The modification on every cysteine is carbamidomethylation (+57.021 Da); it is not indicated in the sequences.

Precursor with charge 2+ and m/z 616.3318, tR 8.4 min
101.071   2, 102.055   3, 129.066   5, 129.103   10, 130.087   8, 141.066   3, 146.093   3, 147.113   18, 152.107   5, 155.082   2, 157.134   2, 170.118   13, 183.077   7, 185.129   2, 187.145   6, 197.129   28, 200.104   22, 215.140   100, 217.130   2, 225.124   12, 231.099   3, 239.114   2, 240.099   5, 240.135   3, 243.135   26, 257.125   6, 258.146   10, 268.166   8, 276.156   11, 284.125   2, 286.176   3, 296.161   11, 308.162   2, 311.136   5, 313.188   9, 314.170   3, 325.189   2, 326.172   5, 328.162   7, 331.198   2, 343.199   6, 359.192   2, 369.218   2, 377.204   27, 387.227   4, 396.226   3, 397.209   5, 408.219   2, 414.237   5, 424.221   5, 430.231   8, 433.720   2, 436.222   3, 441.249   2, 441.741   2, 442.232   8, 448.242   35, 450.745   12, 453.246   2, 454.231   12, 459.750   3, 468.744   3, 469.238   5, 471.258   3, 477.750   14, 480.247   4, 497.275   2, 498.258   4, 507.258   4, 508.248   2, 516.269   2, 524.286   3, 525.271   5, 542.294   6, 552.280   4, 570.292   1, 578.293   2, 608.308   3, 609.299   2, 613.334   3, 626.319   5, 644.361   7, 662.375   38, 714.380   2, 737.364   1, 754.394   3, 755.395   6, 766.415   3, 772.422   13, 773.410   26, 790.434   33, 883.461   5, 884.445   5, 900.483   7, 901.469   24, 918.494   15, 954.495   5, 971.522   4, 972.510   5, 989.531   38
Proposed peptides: {"ELAQQK(hib)ATEK": "fairly high, 90%"}
Calculated mass: 1230.6456 Da
Precursor mass error: +2.8 ppm
Intensity explained: 73%
Backbone bonds with an ion: 8 of 9
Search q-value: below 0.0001
Protein match: MICOS complex subunit Mic60 (Immt, Q8CAQ8)
Protein's organism: Mus musculus
Neutral mass: 1230.649 Da
Annotated peaks:
101.071,immonium Q
102.055,a1
129.103,y1-H2O
130.087,y1-NH3
147.113,y1
157.134,internal-LA-CO
185.129,internal-LA
200.104,internal-AQ
215.140,a2
225.124,b2-H2O
231.099,internal-TE
243.135,b2
257.125,internal-QQ
258.146,y2-H2O
276.156,y2
286.176,a3
296.161,b3-H2O
313.188,internal-LAQ
314.170,b3
328.162,internal-AQQ
343.199,internal-QK(hib)
359.192,y3-H2O
377.204,y3
387.227,internal-K(hib)AT
414.237,a4
424.221,b4-H2O
430.231,y4-H2O
441.249,internal-LAQQ
442.232,b4
448.242,y4
450.745,y7-H2O 2+
459.750,y7 2+
471.258,internal-QQK(hib)
516.269,internal-K(hib)ATE
542.294,a5
552.280,b5-H2O
570.292,b5
644.361,y5-H2O
662.375,y5
766.415,b6-H2O
772.422,y6-H2O
773.410,y6-NH3
790.434,y6
900.483,y7-H2O
901.469,y7-NH3
918.494,y7
971.522,y8-H2O
972.510,y8-NH3
989.531,y8

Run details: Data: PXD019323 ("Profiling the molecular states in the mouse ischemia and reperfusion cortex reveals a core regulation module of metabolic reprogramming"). Sample: Mus musculus. The proteins had been digested by trypsin. These are HCD spectra acquired on Q Exactive Plus.